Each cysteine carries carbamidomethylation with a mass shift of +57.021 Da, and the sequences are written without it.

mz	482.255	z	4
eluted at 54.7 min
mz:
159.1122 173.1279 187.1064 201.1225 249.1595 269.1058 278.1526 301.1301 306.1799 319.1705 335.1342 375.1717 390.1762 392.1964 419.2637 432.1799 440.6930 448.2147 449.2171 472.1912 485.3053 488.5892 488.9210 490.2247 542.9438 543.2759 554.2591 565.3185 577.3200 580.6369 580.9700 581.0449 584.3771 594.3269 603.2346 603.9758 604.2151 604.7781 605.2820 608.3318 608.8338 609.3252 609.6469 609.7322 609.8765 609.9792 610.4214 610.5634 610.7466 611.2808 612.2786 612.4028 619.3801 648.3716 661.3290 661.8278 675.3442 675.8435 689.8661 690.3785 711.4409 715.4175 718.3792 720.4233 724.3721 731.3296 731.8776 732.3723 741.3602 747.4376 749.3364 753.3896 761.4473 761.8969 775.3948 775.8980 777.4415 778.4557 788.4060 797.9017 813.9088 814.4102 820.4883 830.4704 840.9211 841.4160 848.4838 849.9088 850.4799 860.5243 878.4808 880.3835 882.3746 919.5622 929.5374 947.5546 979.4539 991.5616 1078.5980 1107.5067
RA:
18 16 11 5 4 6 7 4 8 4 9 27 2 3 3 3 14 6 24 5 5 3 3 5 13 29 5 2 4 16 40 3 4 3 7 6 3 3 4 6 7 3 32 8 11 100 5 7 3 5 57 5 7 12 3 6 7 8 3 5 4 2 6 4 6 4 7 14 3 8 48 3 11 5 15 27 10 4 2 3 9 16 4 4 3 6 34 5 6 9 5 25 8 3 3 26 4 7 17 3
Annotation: 159.1122 a2, 187.1064 b2, 278.1526 y2, 335.1342 YGN internal, 375.1717 y6 2+, 392.1964 y3, 419.2637 IYK[Methyl] internal, 432.1799 y7-NH3 2+, 440.6930 y7 2+, 449.2171 y4, 472.1912 HYGN internal, 488.5892 y13 3+, 488.9210 y13 3+ isotope, 490.2247 y8 2+, 542.9438 y14 3+, 554.2591 y10 2+, 580.6369 y15 3+, 604.7781 y11 2+, 605.2820 y11 2+ isotope, 609.6469 y16 3+, 612.2786 y5, 661.3290 y12 2+, 732.3723 y13 2+, 749.3364 y6, 813.9088 y14 2+, 814.4102 y14 2+ isotope, 880.3835 y7, 919.5622 a9, 929.5374 b9-H2O, 947.5546 b9, 979.4539 y8, 1107.5067 y10
ID: VSIYK[Methyl]LTGAVMHYGNMK
Probability correct: 90%
Modified residues: methylation on K5; Formula: C87H140N22O23S2; Calculated mass: 1924.9903 Da; Bond coverage: 14 of 16; Neutral mass: 1924.991 Da; Order not shown by the fragments: G8-A9, M16-K17

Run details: Sample organism: Mus musculus. Experimental condition: material: tibialis anterior muscle (pooled); extract: diGly (K-ε-GG) ubiquitin remnant peptide enrichment. The peptides result from digestion with trypsin. Acquisition details: instrument Orbitrap Fusion Lumos, fragmentation HCD.